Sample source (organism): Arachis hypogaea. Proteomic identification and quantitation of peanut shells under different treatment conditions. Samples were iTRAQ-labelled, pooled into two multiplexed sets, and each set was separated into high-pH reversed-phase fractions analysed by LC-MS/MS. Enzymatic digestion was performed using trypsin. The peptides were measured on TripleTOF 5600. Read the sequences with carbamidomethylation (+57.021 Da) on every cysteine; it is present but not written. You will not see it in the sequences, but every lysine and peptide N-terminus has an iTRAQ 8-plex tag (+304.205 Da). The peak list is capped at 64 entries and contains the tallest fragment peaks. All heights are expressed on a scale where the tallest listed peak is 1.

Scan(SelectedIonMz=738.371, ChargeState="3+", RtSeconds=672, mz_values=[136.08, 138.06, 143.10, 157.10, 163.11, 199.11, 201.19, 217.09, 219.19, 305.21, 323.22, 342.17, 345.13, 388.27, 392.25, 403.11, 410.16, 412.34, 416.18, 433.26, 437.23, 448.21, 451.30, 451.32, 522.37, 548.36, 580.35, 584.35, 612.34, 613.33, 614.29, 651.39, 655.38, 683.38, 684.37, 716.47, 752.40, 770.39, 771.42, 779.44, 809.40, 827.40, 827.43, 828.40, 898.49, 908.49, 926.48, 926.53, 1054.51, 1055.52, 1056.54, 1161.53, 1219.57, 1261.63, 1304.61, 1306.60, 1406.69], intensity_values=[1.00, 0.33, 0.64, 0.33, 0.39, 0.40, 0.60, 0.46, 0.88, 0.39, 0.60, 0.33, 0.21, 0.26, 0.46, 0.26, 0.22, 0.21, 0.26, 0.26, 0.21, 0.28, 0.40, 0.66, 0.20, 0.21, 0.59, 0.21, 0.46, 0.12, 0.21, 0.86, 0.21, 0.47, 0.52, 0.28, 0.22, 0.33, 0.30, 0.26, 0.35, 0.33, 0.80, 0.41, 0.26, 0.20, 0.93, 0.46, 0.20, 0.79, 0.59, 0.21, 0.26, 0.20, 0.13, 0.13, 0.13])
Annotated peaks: y1 +K (451.32); y2 +E (580.35); y3 +A (651.39); y4 +Q (779.44); y5 +E (908.49); b1 +S (392.25); b3 +YG (612.34); b4 +A (683.38); b5 +S (770.39); b6 +G (827.43); b7 +V (926.48); b8 +E (1055.52); b5-H2O (752.40); b6-H2O (809.40); a7 (898.49); imm Y (136.08); whole tag (305.21)
Candidate sequences:
1. SYGASGVEYSEQAEK: confident
Formula: C82[13C]14H149N23[15N]2O34
Backbone bonds with an ion: 12 of 14
Measured neutral mass: 2212.091 Da